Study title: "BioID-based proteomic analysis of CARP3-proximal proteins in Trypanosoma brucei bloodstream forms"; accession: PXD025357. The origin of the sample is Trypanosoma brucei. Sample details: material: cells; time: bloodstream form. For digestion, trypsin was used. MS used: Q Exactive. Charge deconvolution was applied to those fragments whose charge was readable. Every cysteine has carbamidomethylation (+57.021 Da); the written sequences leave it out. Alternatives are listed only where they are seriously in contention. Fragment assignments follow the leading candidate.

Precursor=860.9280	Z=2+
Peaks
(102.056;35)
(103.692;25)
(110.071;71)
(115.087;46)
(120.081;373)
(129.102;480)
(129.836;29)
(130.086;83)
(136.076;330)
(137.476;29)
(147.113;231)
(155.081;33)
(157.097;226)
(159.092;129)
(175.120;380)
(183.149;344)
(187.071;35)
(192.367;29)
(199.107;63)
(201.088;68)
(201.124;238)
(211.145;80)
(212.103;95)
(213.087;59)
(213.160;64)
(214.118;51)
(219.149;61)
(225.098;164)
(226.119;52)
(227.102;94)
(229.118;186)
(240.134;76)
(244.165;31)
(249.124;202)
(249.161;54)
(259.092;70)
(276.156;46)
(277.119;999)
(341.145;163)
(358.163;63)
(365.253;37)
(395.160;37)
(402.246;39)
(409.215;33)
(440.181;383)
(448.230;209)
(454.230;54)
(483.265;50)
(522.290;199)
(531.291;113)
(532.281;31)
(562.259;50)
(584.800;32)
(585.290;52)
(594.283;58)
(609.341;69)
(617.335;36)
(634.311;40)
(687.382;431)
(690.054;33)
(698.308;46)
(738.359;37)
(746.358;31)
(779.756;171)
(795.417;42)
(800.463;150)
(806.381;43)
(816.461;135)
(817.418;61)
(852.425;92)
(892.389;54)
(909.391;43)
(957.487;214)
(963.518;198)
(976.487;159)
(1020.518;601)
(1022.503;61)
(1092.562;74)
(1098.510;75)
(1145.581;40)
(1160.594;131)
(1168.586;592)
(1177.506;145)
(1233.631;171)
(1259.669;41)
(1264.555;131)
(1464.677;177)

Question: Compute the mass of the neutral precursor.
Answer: 1719.841 Da. Working: subtract the proton mass 1.00728 from the m/z, then multiply by 2.

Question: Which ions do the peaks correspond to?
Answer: E immonium = 102.056 | H immonium = 110.071 | F immonium = 120.081 | y1-18 = 129.102 | y1-17 = 130.086 | Y immonium = 136.076 | y1 = 147.113 | W immonium = 159.092 | a2 = 249.124 | b2 = 277.119 | b3 = 440.181 | y9^2+ = 584.800 | y4 = 609.341 | int. PNHWY = 698.308 | b6-18 = 746.358 | precursor-17^2+ = 852.425 | y7 = 957.487 | y9 = 1168.586

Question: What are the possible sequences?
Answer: FEYLPNPNHWYIK, probable, 95%

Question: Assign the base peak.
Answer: m/z 277.119 corresponds to b2, i.e. the first 2 residues (FE), charge 1+.